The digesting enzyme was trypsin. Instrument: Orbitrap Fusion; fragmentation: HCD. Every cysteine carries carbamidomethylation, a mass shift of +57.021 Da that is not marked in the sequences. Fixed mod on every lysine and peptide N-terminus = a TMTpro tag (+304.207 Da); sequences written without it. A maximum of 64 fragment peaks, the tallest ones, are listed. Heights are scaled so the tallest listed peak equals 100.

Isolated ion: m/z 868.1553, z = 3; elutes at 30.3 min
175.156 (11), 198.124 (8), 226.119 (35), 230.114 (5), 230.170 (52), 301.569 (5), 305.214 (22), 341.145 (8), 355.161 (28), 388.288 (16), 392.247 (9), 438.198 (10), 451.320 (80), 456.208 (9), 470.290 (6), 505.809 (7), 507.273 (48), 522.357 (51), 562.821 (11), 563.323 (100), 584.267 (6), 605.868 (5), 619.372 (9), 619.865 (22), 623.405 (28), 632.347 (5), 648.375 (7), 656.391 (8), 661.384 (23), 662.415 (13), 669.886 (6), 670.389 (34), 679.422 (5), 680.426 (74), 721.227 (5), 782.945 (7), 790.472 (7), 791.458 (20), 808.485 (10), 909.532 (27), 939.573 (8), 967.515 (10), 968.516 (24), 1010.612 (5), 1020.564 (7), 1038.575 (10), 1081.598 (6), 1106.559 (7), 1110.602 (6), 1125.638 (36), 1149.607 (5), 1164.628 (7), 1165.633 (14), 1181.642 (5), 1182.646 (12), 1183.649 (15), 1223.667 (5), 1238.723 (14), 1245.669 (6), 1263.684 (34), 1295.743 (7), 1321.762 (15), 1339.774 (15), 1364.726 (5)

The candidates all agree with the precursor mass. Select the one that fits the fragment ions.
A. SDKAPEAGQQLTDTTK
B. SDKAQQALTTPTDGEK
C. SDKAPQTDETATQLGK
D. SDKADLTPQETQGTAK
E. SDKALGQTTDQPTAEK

Which one? D, SDKADLTPQETQGTAK. Ion types: b and y; matched: 7 for A, 7 for B, 7 for C, 23 for D and 7 for E.

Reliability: confident
Labelled peaks: int PQ-CO at 198.124, int PQ at 226.119, int TQ at 230.114, tag ion at 305.214, int PQE at 355.161, b1 at 392.247, y1 at 451.320, int TPQE at 456.208, b3++ at 470.290, b4++ at 505.809, b2 at 507.273, y2 at 522.357, b5++ at 563.323, int PQETQ at 584.267, int DKA at 619.372, b6++ at 619.865, y3 at 623.405, y9++ at 632.347, b7-H2O++ at 661.384, y4-H2O at 662.415, b7++ at 670.389, y4 at 680.426, b9++ at 782.945, y5-H2O at 790.472, y5-NH3 at 791.458, y5 at 808.485, y6 at 909.532, b3 at 939.573, b4 at 1010.612, y7-H2O at 1020.564, y7 at 1038.575, b5 at 1125.638, y8-NH3 at 1149.607, b6 at 1238.723, y9-H2O at 1245.669, y9 at 1263.684, b7-H2O at 1321.762, b7 at 1339.774, y10 at 1364.726